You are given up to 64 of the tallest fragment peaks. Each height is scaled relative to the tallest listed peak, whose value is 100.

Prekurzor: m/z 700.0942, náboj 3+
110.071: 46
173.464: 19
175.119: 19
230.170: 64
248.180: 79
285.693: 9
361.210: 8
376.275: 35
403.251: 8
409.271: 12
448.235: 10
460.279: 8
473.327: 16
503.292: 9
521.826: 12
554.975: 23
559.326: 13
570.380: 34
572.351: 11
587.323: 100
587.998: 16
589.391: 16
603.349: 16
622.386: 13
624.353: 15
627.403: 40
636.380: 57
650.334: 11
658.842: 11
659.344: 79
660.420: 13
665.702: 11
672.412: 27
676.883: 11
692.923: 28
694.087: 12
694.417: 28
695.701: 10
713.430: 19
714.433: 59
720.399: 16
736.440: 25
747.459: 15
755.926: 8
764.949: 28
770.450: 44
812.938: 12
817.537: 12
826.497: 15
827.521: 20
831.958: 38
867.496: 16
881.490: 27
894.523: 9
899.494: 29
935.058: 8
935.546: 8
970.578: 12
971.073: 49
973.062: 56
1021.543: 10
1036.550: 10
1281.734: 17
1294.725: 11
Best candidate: (+229.16)-MVK(+229.16)PQTQLSGPPK(+229.16)
Certainty: confident
Runners-up: -
Chemical formula: C86[13C]12H167N20[15N]3O24S
Monoisotopic mass: 2097.2589 Da
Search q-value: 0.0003
Protein: Amine oxidase domain-containing protein (CTHT_0057670, G0SCL6)
Observed mass: 2097.261 Da
Order taken from the database: P4-Q5
Fragment annotation: 230.170 -> cleaved tag, 285.693 -> y3^2+, 361.210 -> b1, 376.275 -> y1, 409.271 -> b3^2+, 460.279 -> b2, 473.327 -> y2, 521.826 -> b5^2+, 570.380 -> y3, 572.351 -> b6^2+, 627.403 -> y4, 636.380 -> b7^2+, 692.923 -> b8^2+, 694.087 -> precursor-18^3+, 694.417 -> precursor-17^3+, 714.433 -> y5, 736.440 -> b9^2+, 764.949 -> b10^2+, 817.537 -> b3, 827.521 -> y6, 1281.734 -> y10

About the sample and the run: The sample comes from Thermochaetoides thermophila. Experimental condition: strain: CGMCC 3.17990; material: mycelium; medium: CCM medium; time: 3 days growth; temperature: 30, 50 and 55 °C mixed in one TMT set; fraction: 13. The proteins had been digested by trypsin. The spectra come from Q Exactive Plus, and fragmentation was by HCD.